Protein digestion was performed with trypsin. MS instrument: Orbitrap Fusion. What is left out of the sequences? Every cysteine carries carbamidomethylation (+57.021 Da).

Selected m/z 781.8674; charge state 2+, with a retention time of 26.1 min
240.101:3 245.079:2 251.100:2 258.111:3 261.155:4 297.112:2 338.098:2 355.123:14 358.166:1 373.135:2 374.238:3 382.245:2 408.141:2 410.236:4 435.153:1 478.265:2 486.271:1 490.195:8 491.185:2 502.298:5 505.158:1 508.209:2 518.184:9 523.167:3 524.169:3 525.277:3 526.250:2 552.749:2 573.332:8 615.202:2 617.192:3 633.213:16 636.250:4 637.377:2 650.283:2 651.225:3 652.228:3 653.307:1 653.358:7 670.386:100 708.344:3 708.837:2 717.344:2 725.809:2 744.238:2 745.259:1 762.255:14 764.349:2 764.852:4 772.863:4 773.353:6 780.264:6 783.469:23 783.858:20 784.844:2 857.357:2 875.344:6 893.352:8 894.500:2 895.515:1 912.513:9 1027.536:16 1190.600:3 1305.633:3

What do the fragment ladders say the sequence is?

The neutral mass of the precursor (m/z 781.8674, 2+) is 1561.720 Da.

Series: y; read from: C-terminus; start: water plus a proton (19.018):
y2 261.155: +242.137 = a mass that would fit E + L/I, or K + N
y3 374.238: +113.083 = L/I
y4 502.298: +128.060 = Q
y5 573.332: +71.034 = A
y6 670.386: +97.054 = P
y7 783.469: +113.083 = L/I
y8 912.513: +129.044 = E
y9 1027.536: +115.023 = D
y10 1190.600: +163.064 = Y
y11 1305.633: +115.033 = D
Subtracting the last y ion from MH+: 257.09 = a mass that would fit C(+57.02) + P, or E + Q

Start at 1.007 (a proton) and follow the b series from the N-terminus:
b2 258.111: +257.104 = a mass that would fit A + W, or E + Q
b3 373.135: +115.024 = D
b5 651.225: +278.090 = a mass that would fit D + Y, or F + M, or M + M(+15.99)
b6 780.264: +129.039 = E
b7 893.352: +113.088 = L/I

Reading, N- to C-terminus: <gap 257.104>DYDELPAQL<gap 242.137> (unresolved stretches are given as masses). L = Leu or Ile.

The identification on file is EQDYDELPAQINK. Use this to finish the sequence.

Gap 257.104 -> EQ (257.101)
Gap 242.137 -> NK (242.138)
Total: 1561.726 Da calculated, 1561.720 Da from the precursor.

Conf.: 99%
Annotated peaks: 240.101 is b2-18; 258.111 is b2; 261.155 is y2; 355.123 is b3-18; 373.135 is b3; 374.238 is y3; 408.141 is YDE internal; 410.236 is LPAQ internal; 502.298 is y4; 518.184 is b4-18; 523.167 is DYDE internal; 573.332 is y5; 633.213 is b5-18; 651.225 is b5; 653.307 is y11^2; 653.358 is y6-17; 670.386 is y6; 708.344 is y12-18^2; 708.837 is y12-17^2; 717.344 is y12^2; 762.255 is b6-18; 772.863 is p-18^2; 773.353 is p-17^2; 780.264 is b6; 783.469 is y7; 875.344 is b7-18; 893.352 is b7; 894.500 is y8-18; 912.513 is y8; 1027.536 is y9; 1190.600 is y10; 1305.633 is y11